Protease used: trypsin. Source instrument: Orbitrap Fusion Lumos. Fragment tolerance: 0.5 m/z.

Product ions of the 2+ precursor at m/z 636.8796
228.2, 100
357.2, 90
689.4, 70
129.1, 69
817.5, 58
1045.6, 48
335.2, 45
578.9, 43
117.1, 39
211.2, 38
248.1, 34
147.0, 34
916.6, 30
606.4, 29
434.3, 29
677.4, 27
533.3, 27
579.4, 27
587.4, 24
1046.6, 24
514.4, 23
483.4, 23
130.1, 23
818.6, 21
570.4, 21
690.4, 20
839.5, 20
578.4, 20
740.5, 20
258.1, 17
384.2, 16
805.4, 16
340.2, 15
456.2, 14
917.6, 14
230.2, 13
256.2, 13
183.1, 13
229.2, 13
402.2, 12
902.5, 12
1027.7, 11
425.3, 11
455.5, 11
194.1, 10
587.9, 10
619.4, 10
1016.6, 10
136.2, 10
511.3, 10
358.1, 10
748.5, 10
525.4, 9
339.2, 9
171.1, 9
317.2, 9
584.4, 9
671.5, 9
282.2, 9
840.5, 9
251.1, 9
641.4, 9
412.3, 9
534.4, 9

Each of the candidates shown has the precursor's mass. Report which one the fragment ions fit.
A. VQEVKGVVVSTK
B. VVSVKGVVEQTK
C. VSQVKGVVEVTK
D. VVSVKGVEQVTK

A, that is, VQEVKGVVVSTK.

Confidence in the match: 0.99
Annotation: 228.2 is b(2) | 357.2 is b(3) | 689.4 is y(7) | 129.1 is y(1)-H2O | 817.5 is y(8) | 1045.6 is y(10) | 335.2 is y(3) | 211.2 is b(2)-NH3 | 248.1 is y(2) | 147.0 is y(1) | 916.6 is y(9) | 434.3 is y(4) | 533.3 is y(5) | 587.4 is y(11)^2 | 1046.6 is y(10) iso1 | 818.6 is y(8) iso1 | 690.4 is y(7) iso1 | 839.5 is b(8) | 740.5 is b(7) | 340.2 is b(3)-NH3 | 456.2 is b(4) | 917.6 is y(9) iso1 | 1027.7 is y(10)-H2O | 358.1 is b(3) iso1 | 339.2 is b(3)-H2O | 584.4 is b(5) | 671.5 is y(7)-H2O | 840.5 is b(8) iso1 | 641.4 is b(6) | 534.4 is y(5) iso1